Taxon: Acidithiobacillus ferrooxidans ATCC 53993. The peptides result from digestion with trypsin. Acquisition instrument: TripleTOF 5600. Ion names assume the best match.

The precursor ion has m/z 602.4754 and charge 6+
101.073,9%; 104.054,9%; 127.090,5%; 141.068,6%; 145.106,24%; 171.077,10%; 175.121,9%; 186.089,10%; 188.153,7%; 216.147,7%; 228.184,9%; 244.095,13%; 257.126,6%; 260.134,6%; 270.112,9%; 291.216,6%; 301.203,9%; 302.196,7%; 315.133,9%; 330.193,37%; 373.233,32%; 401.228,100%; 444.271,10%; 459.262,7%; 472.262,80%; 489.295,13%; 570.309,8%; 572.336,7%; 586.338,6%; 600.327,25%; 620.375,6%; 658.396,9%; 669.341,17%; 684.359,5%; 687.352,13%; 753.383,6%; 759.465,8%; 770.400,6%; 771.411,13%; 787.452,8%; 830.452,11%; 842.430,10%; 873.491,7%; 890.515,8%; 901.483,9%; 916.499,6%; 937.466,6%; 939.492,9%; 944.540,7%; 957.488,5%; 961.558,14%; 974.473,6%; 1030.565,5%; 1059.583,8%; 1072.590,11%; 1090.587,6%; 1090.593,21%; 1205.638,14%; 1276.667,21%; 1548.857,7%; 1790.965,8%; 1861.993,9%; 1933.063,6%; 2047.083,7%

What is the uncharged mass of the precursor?
Subtract 1.00728 from the m/z and multiply the result by 6: 3608.809 Da.

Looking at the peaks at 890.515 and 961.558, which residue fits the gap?
The step is 71.043; alanine (A) has residue mass 71.037 and matches it.

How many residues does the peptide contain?
Length: 31 residues.

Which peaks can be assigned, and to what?
101.073 Q immonium
104.054 M immonium
175.121 y1
186.089 internal NA
188.153 a1
216.147 b1
244.095 internal DQ
257.126 internal NAA
302.196 a2
315.133 internal ADQ
330.193 b2
373.233 a3
401.228 b3
444.271 a4
472.262 b4
600.327 b5
658.396 y4-NH3
669.341 b6-H2O
687.352 b6
770.400 b7-H2O
830.452 y12-NH3^2
873.491 y6-NH3
890.515 y6
944.540 y7-NH3
961.558 y7
974.473 b9
1072.590 y8-H2O
1090.593 y8
1205.638 y9
1276.667 y10
1548.857 y11
1790.965 y13
1861.993 y14
1933.063 y15
2047.083 y16

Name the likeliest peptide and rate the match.
[iTRAQ4plex]-ANAAQSTADQAMSTANAANQK[iTRAQ4plex]ADEANTK[iTRAQ4plex]VER, firm

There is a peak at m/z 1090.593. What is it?
Identity of m/z 1090.593: y8 - the last 8 residues (EANTKVER), charge 1+.